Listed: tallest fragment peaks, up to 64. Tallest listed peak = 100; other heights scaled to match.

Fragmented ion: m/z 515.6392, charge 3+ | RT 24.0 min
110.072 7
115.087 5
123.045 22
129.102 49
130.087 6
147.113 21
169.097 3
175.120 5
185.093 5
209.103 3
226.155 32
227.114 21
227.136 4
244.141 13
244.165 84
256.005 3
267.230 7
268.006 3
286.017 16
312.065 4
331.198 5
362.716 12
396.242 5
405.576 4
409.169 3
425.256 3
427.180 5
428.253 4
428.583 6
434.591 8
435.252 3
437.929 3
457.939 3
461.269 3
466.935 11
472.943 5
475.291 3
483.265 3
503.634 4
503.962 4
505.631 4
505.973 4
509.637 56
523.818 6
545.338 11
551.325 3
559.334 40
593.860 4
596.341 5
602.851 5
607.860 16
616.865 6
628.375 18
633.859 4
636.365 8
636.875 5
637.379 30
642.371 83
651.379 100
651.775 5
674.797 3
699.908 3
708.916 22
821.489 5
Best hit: SRPQVRPKPAPSPK
Match confidence: 0.99
Not ruled out: none in contention
Mods: none
Theoretical neutral mass: 1543.8947 Da
Error: +0.7 ppm
Intensity explained: 68%
Taxon: Homo sapiens
Peak annotations: 129.102 y1-H2O | 130.087 y1-NH3 | 147.113 y1 | 169.097 internal-PA | 185.093 internal-PS | 226.155 y2-H2O | 227.114 b2-NH3 | 227.136 y2-NH3 | 244.141 b2 | 244.165 y2 | 331.198 y3 | 362.716 b6(2+) | 428.253 y4 | 475.291 b8(2+) | 509.637 prec-H2O(3+) | 523.818 b9(2+) | 559.334 b10(2+) | 593.860 y11-H2O(2+) | 596.341 y6 | 607.860 b11(2+) | 642.371 b12-H2O(2+) | 651.379 b12(2+) | 699.908 b13(2+) | 821.489 b7

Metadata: Species listed for the study: Homo sapiens and Mus musculus. Digestion protease: trypsin. Measured on Q Exactive.